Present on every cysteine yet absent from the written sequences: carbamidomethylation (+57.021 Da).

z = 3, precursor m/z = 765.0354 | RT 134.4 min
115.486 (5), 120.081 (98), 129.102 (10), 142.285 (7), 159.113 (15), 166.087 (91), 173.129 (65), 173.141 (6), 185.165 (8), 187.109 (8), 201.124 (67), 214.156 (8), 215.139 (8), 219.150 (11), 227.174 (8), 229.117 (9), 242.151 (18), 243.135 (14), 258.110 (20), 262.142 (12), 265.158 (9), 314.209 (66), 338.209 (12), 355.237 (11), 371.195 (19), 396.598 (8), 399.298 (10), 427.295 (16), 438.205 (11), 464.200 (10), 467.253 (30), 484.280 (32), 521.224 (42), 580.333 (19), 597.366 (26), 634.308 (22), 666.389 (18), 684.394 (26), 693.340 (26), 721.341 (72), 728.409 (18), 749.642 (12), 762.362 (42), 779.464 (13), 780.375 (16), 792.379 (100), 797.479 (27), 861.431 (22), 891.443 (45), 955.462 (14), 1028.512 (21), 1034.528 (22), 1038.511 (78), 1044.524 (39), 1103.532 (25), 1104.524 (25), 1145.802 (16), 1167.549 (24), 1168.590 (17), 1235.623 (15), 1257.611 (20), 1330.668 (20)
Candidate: [Gln->pyro-Glu]-QLLELM[Oxidation]EGNVEFVASLGSDDK
Assignment confidence: firm
Lower-ranked matches: none close
Mods: cyclisation to pyroglutamate on the N-terminus and oxidation on M6; Calculated mass: 2292.0831 Da; Precursor mass error: +0.5 ppm; Matched intensity: 36%; Bond coverage: 12 of 20; Precursor neutral mass: 2292.084 Da
Ion assignments: 120.081 [imm(F)], 129.102 [y1-H2O], 262.142 [y2], 338.209 [b3], 464.200 [y4], 467.253 [b4], 521.224 [y5], 580.333 [b5], 634.308 [y6], 721.341 [y7], 792.379 [y8], 891.443 [y9], 1038.511 [y10], 1167.549 [y11]

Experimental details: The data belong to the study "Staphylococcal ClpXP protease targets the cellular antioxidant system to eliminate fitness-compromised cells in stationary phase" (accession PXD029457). The sample under study is from Staphylococcus aureus. Digested with trypsin. The measurements were made on Orbitrap Fusion Lumos.